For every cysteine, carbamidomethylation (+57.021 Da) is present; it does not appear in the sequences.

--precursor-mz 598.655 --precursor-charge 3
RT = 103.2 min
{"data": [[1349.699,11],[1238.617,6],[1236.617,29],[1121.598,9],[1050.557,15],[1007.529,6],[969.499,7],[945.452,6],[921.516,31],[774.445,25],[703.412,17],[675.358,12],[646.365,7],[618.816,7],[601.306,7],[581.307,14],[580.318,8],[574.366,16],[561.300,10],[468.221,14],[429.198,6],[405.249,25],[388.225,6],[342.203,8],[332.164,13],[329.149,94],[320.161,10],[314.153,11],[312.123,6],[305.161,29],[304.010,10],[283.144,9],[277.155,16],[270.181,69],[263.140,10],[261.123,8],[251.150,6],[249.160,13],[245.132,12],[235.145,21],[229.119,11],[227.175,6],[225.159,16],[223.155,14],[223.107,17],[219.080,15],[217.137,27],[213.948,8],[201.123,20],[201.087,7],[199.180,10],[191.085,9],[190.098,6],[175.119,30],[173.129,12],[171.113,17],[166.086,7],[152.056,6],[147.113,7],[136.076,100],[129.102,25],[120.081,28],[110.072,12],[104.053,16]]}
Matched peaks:
| m/z | ion |
|---|---|
| 921.516 | y8 |
| 1236.617 | y11 |
| 120.081 | Imm-F |
| 774.445 | y7 |
| 129.102 | y1-H2O |
| 201.123 | b2 |
| 703.412 | y6 |
| 574.366 | y5 |
| 104.053 | Imm-M |
| 1050.557 | y9 |
| 332.164 | b3 |
| 173.129 | a2 |
| 675.358 | y12++ |
| 314.153 | b3-H2O |
| 1349.699 | y12 |
| 561.300 | y10++ |
| 1121.598 | y10 |
| 342.203 | internal IID |
| 618.816 | y11++ |
| 147.113 | y1 |
| 429.198 | internal IDAE |
Call: ISMIIDAEFAETAVRK
P(correct): 0.99
PTMs: none; Monoisotopic mass: 1792.9393 Da; Backbone bonds with an ion: 11 of 15; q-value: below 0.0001; Species: Helicobacter cinaedi; Measured neutral mass: 1792.943 Da

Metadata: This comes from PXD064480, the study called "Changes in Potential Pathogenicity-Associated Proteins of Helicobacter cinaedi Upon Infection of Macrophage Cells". Organism(s): Helicobacter cinaedi CCUG 18818 = ATCC BAA-847. The sample: strain: ATCC BAA-847. Enzyme used for proteolysis: trypsin. Spectra were acquired on Q Exactive HF.